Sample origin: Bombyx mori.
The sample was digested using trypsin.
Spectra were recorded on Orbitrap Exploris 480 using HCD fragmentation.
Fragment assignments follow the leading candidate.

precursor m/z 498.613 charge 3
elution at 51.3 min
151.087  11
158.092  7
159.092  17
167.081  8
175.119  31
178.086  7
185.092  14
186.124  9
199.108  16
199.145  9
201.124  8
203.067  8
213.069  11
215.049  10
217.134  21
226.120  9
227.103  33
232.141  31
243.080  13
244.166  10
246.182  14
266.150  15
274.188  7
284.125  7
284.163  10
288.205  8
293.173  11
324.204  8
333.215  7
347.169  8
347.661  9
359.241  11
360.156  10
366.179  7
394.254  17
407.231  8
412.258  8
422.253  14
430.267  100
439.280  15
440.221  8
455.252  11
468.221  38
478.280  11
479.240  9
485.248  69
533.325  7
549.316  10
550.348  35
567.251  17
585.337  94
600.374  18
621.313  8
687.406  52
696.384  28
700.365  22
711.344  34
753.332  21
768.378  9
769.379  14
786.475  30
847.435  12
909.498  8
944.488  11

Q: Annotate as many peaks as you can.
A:
* 175.119 = y(1) +R
* 288.205 = y(2) +I
* 359.241 = y(3) +A
* 585.337 = y(5) +PE
* 293.173 = y(5)^2
* 700.365 = y(6) +D
* 847.435 = y(7) +F
* 944.488 = y(8) +P
* 422.253 = b(4)
* 550.348 = b(5) +K
* 324.204 = b(6)^2 +P
* 909.498 = b(8) +FD
* 455.252 = b(8)^2
* 158.092 = y(1)-NH3
* 533.325 = b(5)-NH3
* 266.150 = int(PPA)
* 360.156 = int(PFD)

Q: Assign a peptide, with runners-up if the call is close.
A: RPPAKPFDPEAIR (99%)

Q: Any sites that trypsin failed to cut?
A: None present.

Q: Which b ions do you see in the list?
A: b4, b5, b6 and b8.

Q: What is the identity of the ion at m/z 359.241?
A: The ion y(3) gives the peak at m/z 359.241; it corresponds to the last 3 residues (AIR), charge 1+.